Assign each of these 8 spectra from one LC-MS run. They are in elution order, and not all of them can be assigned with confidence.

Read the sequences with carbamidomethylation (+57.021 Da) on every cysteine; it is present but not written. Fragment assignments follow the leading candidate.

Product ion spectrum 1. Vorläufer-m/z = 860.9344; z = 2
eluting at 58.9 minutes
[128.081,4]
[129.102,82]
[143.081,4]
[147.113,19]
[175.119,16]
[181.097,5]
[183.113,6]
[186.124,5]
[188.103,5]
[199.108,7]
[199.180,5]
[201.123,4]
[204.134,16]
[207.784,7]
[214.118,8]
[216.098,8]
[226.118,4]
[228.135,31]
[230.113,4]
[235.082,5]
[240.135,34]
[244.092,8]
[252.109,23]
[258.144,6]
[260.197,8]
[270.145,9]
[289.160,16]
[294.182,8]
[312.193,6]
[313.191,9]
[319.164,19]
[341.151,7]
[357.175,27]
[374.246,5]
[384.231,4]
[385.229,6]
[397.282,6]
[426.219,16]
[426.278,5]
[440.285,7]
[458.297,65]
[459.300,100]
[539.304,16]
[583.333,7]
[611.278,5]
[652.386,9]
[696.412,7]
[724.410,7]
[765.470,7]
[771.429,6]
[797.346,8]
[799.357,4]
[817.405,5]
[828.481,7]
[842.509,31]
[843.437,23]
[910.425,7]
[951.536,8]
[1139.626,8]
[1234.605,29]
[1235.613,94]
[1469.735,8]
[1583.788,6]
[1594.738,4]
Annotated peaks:
175.119 y1
289.160 y2
426.219 y3
539.304 y4
652.386 y5
765.470 y6
1139.626 y9
1469.735 y12
1583.788 y13
252.109 b2
235.082 b2-17
Putative IDs: {"HNNSQ(+0.98)STWIIIHNR": "toss-up", "HNN(+0.98)SQSTWIIIHNR": "long shot"}
The doubt is over which residue is modified.
Protein match: Cytochrome b5 (LOC100228221, A0A674HQI9) | Protein's organism: Taeniopygia guttata

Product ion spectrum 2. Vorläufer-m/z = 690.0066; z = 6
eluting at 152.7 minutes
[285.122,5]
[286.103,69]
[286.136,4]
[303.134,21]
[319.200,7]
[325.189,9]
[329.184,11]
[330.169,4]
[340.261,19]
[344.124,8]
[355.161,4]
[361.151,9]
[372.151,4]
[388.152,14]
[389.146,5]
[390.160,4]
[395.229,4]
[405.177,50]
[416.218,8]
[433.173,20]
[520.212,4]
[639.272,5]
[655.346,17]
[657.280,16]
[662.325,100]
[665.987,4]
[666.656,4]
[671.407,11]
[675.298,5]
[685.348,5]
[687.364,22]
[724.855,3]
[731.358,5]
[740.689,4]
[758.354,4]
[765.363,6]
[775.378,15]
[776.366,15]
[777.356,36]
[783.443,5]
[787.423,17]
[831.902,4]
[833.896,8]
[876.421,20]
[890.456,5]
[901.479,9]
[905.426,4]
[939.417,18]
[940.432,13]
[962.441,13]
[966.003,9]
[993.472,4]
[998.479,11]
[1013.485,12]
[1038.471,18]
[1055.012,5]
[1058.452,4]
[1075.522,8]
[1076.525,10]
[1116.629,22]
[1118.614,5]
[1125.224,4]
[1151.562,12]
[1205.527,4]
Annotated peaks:
395.229 y3
655.346 y5
783.443 y6
1116.629 y9
787.423 y13^2
901.479 y15^2
966.003 y16^2
303.134 b4
390.160 b5
675.298 b8
285.122 b4-18
372.151 b5-18
657.280 b8-18
Putative IDs: {"ASGSSPTSPINADKAENEDAFLEEVAEEKPHVKPYFTK picked at isotope +2": "likely", "ASGSSPTSPINADKAEN(+0.98)EDAFLEEVAEEKPHVKPYFTK picked at isotope +1": "long shot", "ASGSSPTSPIN(+0.98)ADKAENEDAFLEEVAEEKPHVKPYFTK picked at isotope +1": "long shot"}
The 1 Da shift has two readings: isotope or deamidation.
Protein match: Myosin light chain kinase, smooth muscle (MYLK, H0Z1F4) | Protein's organism: Taeniopygia guttata

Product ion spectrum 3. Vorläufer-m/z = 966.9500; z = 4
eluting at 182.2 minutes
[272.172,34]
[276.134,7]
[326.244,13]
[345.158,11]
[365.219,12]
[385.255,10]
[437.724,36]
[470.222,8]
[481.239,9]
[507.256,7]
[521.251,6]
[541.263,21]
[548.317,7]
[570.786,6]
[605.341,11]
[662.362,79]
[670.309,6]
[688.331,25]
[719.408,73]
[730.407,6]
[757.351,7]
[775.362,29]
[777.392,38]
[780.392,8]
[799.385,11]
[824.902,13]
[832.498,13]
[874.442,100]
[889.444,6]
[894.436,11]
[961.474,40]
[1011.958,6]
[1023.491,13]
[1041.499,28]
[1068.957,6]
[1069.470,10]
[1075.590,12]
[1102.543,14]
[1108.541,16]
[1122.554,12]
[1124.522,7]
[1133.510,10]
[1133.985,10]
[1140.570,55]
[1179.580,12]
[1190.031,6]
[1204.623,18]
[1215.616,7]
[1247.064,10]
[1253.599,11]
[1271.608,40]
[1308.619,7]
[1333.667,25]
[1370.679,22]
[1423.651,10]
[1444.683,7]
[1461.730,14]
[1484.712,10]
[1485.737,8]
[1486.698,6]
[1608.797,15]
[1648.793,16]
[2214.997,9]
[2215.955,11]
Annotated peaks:
272.172 y2
385.255 y3
548.317 y4
605.341 y5
662.362 y6
777.392 y7
874.442 y8
437.724 y8^2
961.474 y9
481.239 y9^2
1108.541 y10
1179.580 y11
1308.619 y12
1423.651 y13
1648.793 y15
824.902 y15^2
1068.957 y19^2
1190.031 y21^2
1247.064 y22^2
780.392 b7
894.436 b8
1041.499 b9
521.251 b9^2
1140.570 b10
570.786 b10^2
1271.608 b11
1370.679 b12
1484.712 b13
2214.997 b19
1023.491 b9-18
1122.554 b10-18
1253.599 b11-18
345.158 int MVN
470.222 int EPKD
541.263 int PKDEA
688.331 int PKDEAF
Putative IDs: {"EISELAHNFVMVNLEDDEEPKDEAFSPDGGYIPR picked at isotope +2": "near certain"}
Intensity explained: 67% | Bond coverage: 21 of 33 | Protein match: Thioredoxin domain-containing protein 12 (TXNDC12, H0ZF00) | Protein's organism: Taeniopygia guttata

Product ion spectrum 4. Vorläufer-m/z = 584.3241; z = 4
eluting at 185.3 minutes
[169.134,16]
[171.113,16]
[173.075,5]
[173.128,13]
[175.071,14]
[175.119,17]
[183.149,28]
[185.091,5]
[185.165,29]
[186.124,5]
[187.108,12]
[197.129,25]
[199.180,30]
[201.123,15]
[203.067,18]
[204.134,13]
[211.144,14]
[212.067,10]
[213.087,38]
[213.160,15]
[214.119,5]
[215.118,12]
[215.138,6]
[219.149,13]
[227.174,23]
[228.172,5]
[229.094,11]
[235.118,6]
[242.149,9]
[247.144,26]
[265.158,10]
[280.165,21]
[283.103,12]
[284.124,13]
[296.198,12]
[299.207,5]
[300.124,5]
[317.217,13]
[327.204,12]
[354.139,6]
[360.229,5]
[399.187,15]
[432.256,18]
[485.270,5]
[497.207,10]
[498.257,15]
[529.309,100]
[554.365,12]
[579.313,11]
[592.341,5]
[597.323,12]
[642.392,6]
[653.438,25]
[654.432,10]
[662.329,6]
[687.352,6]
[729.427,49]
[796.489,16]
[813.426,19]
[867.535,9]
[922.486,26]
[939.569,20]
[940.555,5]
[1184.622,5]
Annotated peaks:
175.119 y1
432.256 y4
529.309 y5
265.158 y5^2
642.392 y6
729.427 y7
939.569 y9
203.067 b2
399.187 b4
498.257 b5
597.323 b6
579.313 b6-18
175.071 a2
284.124 int APD
296.198 int PVV
327.204 int VVQ
Putative IDs: {"SDPVVVQSLSVAPDPISIPGSLR picked at isotope +1": "near certain"}
Intensity explained: 35% | Bond coverage: 10 of 22 | Protein match: Ganglioside GM2 activator (GM2A, H0YR99) | Protein's organism: Taeniopygia guttata

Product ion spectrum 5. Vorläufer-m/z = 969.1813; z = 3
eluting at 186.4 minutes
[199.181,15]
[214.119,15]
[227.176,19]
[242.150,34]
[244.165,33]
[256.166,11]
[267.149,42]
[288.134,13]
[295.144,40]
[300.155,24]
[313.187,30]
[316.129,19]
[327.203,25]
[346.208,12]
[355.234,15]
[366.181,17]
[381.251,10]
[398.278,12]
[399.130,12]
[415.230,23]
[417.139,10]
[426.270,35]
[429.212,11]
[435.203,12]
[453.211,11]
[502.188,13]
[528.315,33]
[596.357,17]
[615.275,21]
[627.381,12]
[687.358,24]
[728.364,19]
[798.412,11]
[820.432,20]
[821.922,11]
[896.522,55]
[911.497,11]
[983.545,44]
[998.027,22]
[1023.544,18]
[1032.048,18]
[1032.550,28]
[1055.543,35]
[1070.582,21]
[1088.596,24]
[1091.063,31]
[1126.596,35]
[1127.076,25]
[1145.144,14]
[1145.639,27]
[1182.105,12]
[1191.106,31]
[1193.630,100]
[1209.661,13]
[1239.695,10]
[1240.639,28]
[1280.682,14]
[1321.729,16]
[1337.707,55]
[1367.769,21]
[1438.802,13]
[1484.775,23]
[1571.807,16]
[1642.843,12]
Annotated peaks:
346.208 y3
596.357 y5
798.412 y7
1239.695 y11
1367.769 y13
1438.802 y14
1055.543 y20^2
1091.063 y21^2
1126.596 y22^2
1191.106 y23^2
1240.639 y24^2
242.150 b3
313.187 b4
426.270 b5
911.497 b10
998.027 b21^2
1280.682 b26^2
1182.105 y23-18^2
398.278 a5
214.119 int AAA
256.166 int AAL
300.155 int VEA
327.203 int AAAL
355.234 int AALV
453.211 int SDLH
Putative IDs: {"VAAALVEAAN(+0.98)NVDDLAGALSKLSDLHAQK": "very likely", "VAAALVEAANN(+0.98)VDDLAGALSKLSDLHAQK": "long shot"}
The doubt is over which residue is modified.
Intensity explained: 35% | Bond coverage: 15 of 28

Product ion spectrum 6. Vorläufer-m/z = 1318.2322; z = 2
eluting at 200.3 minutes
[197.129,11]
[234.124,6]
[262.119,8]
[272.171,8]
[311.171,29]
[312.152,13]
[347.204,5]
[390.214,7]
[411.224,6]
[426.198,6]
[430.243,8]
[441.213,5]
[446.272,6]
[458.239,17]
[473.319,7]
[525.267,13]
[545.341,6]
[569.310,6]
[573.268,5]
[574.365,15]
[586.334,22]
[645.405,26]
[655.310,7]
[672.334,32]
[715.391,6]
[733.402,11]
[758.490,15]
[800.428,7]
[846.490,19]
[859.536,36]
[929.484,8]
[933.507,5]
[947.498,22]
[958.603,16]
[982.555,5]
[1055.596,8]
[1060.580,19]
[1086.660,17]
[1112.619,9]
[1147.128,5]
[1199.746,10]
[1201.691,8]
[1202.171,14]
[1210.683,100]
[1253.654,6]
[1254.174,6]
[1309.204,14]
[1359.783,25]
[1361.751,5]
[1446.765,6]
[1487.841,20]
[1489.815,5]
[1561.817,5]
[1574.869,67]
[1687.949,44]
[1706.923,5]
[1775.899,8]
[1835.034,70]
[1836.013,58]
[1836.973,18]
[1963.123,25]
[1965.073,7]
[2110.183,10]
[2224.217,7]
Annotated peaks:
473.319 y4
574.365 y5
645.405 y6
758.490 y7
859.536 y8
958.603 y9
1086.660 y10
1199.746 y11
1359.783 y12
1487.841 y13
1574.869 y14
1687.949 y15
1835.034 y16
1963.123 y17
2110.183 y18
1055.596 y18^2
2224.217 y19
1112.619 y19^2
1210.683 y21^2
312.152 b3
411.224 b4
525.267 b5
672.334 b6
800.428 b7
947.498 b8
1060.580 b9
1775.899 b15
1202.171 y21-17^2
655.310 b6-17
929.484 b8-18
1309.204 parent-17^2
197.129 int PV
234.124 int NF-28
262.119 int NF
311.171 int PVN
390.214 int NFK
426.198 int DPVN
458.239 int PVNF
586.334 int PVNFK
733.402 int PVNFKF
Putative IDs: {"VDPVNFKFLSQCLQVTLATRLGK picked at isotope +1": "near certain"}
Intensity explained: 79% | Bond coverage: 18 of 22 | Protein match: Hemoglobin alpha, subunit D (HBAD, B5FXM1) | Protein's organism: Taeniopygia guttata

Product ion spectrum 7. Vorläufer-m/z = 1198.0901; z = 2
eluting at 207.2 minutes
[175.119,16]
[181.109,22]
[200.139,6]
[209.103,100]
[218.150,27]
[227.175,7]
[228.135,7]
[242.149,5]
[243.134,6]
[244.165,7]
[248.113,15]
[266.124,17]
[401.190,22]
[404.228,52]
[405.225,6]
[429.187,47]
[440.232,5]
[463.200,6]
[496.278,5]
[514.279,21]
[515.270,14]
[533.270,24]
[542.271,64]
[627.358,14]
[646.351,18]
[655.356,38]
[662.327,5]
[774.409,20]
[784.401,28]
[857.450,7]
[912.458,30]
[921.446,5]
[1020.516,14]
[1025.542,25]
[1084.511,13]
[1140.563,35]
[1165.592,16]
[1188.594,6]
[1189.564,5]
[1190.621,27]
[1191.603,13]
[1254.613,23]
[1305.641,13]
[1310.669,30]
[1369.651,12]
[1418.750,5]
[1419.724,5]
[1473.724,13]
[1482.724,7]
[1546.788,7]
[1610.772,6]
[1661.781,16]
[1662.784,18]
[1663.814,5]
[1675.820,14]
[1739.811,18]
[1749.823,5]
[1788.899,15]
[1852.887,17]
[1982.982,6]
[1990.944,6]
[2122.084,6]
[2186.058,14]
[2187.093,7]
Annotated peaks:
218.150 y2
404.228 y3
533.270 y4
646.351 y5
774.409 y7
921.446 y8
1084.511 y9
1254.613 y11
1369.651 y12
1482.724 y13
1610.772 y14
1739.811 y15
1852.887 y16
2186.058 y19
209.103 b2
266.124 b3
429.187 b4
542.271 b5
655.356 b6
784.401 b7
912.458 b8
1025.542 b9
1140.563 b10
1310.669 b12
1473.724 b13
1990.944 b18
200.139 y2-18
857.450 y8-64
1020.516 y9-64
1190.621 y11-64
1305.641 y12-64
1546.788 y14-64
1675.820 y15-64
1788.899 y16-64
2122.084 y19-64
248.113 b3-18
181.109 a2
401.190 a4
514.279 a5
627.358 a6
1165.592 parent-64^2
1188.594 parent-18^2
227.175 int II
242.149 int QL
243.134 int IE
Putative IDs: {"HAGYIIEQLDGLYM(+15.99)GALEWAK picked at isotope +1": "near certain"}
Intensity explained: 86% | Bond coverage: 16 of 20 | Protein match: Phospholipase B-like (PLBD1, A0A674GAM3) | Protein's organism: Taeniopygia guttata

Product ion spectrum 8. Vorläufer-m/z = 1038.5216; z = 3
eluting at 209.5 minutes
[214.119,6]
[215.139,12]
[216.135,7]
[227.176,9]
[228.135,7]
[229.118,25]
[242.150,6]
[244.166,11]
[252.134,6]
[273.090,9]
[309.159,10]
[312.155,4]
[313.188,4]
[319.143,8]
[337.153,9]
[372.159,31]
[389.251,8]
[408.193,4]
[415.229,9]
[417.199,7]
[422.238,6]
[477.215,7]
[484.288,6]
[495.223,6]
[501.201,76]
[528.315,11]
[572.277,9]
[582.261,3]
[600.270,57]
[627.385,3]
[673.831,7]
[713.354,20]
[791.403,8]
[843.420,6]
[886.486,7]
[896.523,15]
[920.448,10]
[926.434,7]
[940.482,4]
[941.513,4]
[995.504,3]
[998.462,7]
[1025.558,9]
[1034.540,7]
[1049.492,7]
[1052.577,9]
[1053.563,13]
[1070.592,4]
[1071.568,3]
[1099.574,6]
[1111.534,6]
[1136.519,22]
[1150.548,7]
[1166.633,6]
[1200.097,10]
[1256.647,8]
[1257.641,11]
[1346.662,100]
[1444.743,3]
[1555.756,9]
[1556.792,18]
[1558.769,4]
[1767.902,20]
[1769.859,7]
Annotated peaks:
389.251 y3
791.403 y6
920.448 y7
1049.492 y8
1136.519 y9
1346.662 y11
673.831 y11^2
1767.902 y15
1200.097 y21^2
1256.647 y22^2
1556.792 b14
313.188 int SKP
417.199 int ISDT
422.238 int PNPL
Putative IDs: {"CIVEVISDTLSKPNPLPISEECLETLR picked at isotope +1": "likely"}

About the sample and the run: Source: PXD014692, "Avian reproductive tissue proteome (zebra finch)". Source species: Taeniopygia guttata. The study characterises the germline-restricted chromosome (GRC) of the zebra finch and tests whether GRC-linked gene paralogs are translated. Testes from seven males and ovaries from two females were analysed by gel-fractionated shotgun proteomics, searching for peptides specific to GRC-linked versus autosomal paralogs. Sample details: run type: fraction series; extract: RIPA buffer protein extract, SDS-PAGE in-gel tryptic digest. Enzymatic digestion was performed using trypsin. Instrument: Q Exactive; fragmentation: HCD.